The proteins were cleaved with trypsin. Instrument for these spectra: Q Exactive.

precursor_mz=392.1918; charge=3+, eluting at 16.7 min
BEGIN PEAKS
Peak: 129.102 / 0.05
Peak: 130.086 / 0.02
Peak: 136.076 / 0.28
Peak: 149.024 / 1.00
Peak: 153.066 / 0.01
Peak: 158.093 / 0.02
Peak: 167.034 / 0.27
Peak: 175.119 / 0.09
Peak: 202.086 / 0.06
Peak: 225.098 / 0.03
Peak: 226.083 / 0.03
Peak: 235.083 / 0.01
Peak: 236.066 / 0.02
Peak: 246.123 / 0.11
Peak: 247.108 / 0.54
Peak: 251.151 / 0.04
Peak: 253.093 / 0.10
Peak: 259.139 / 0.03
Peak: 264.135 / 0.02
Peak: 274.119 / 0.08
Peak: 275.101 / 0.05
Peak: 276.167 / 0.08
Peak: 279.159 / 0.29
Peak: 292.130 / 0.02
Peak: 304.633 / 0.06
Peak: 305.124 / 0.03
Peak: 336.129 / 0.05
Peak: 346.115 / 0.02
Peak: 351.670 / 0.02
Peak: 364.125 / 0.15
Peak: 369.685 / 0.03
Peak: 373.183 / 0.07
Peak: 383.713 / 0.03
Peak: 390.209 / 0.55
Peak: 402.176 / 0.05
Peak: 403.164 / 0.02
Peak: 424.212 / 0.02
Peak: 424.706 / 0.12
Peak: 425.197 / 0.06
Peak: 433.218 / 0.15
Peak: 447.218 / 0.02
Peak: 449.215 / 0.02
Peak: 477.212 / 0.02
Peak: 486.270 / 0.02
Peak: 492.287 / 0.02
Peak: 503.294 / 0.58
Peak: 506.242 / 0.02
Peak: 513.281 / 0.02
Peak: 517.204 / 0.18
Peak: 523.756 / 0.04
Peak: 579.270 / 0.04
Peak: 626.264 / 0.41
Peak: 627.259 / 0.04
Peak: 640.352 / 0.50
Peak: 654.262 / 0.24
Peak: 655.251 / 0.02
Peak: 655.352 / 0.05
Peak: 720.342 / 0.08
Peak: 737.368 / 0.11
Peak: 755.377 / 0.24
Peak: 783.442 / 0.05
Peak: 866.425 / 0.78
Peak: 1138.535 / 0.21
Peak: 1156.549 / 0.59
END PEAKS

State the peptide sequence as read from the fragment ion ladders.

Since the precursor at m/z 392.1918 has charge 3+, its neutral mass is 1173.554 Da.

Start at 19.018 (water plus a proton) and follow the y series from the C-terminus:
y1 175.119: +156.101 = R
y2 276.167: +101.048 = T
y3 390.209: +114.042 = N
y4 503.294: +113.085 = L/I
y5 640.352: +137.058 = H
y6 755.377: +115.025 = D
From the last y ion up to MH+: 419.18 = an unread stretch

Combined: <gap 419.18>DHLNTR. These steps give only the mass of each gap. I and L are not distinguished.

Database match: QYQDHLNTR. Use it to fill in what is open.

419.18: QYQ, 419.180 by calculation
Its calculated mass is 1173.553 Da, and the precursor gives 1173.554.

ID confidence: 0.99
Peak labels:
| m/z | ion |
|---|---|
| 136.076 | immonium Y |
| 158.093 | y1-NH3 |
| 175.119 | y1 |
| 225.098 | int. DH-CO |
| 251.151 | int. HL |
| 253.093 | int. DH |
| 259.139 | y2-NH3 |
| 264.135 | a2 |
| 274.119 | b2-H2O |
| 275.101 | b2-NH3 |
| 276.167 | y2 |
| 292.130 | b2 |
| 373.183 | y3-NH3 |
| 390.209 | y3 |
| 402.176 | b3-H2O |
| 403.164 | b3-NH3 |
| 433.218 | y7-H2O++ |
| 486.270 | y4-NH3 |
| 503.294 | y4 |
| 517.204 | b4-H2O |
| 523.756 | y8++ |
| 640.352 | y5 |
| 654.262 | b5-H2O |
| 655.251 | b5-NH3 |
| 737.368 | y6-H2O |
| 755.377 | y6 |